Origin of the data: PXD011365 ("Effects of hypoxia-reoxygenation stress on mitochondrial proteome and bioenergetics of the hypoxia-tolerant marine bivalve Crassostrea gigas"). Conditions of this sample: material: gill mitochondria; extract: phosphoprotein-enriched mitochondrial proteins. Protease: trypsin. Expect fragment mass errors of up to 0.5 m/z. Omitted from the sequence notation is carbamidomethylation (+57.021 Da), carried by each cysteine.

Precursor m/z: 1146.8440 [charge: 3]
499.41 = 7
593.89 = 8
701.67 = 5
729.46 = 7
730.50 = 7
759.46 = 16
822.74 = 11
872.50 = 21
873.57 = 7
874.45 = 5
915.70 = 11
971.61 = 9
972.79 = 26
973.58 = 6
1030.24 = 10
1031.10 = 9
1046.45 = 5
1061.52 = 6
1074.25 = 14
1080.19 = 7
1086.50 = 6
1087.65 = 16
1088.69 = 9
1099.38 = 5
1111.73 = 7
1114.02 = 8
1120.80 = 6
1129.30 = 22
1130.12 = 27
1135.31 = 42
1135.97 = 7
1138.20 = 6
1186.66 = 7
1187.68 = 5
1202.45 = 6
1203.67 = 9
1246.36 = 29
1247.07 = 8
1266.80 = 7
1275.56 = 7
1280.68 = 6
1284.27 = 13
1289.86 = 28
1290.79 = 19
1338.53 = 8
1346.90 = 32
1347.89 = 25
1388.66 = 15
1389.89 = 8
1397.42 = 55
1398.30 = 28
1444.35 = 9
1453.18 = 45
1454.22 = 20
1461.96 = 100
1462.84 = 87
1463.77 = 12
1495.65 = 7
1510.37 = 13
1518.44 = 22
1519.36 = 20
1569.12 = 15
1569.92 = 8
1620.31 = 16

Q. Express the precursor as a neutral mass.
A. It comes to 3437.510 Da, via (m/z − 1.00728) × 3.

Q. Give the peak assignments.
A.
mz,ion
593.89,y11(2+)
729.46,b7-H2O
759.46,y7
822.74,y15(2+)
872.50,y8
873.57,y8 iso1
915.70,y17(2+)
971.61,y9
972.79,y18(2+)
1030.24,y19(2+)
1046.45,y29(3+)
1087.65,y20(2+)
1138.20,y21(2+)
1186.66,y11
1187.68,y11 iso1
1202.45,y22(2+)
1246.36,y23(2+)
1280.68,y24-H2O(2+)
1284.27,b24(2+)
1289.86,y24(2+)
1346.90,y25(2+)
1397.42,y26(2+)
1461.96,y27(2+)
1495.65,b14
1518.44,y28(2+)
1569.12,y29(2+)

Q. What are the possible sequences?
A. SNTTIETNSSETDDNGENEDVSQVIESNPGKK
Assignment confidence: 0.99

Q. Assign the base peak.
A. At m/z 1461.96 the ion is y27(2+), which denotes the last 27 residues (ETNSSETDDNGENEDVSQVIESNPGKK), charge 2+.

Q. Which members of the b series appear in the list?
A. b14 and b24.

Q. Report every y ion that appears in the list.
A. y7, y8, y9, y11, y15, y17, y18, y19, y20, y21, y22, y23, y24, y25, y26, y27, y28 and y29.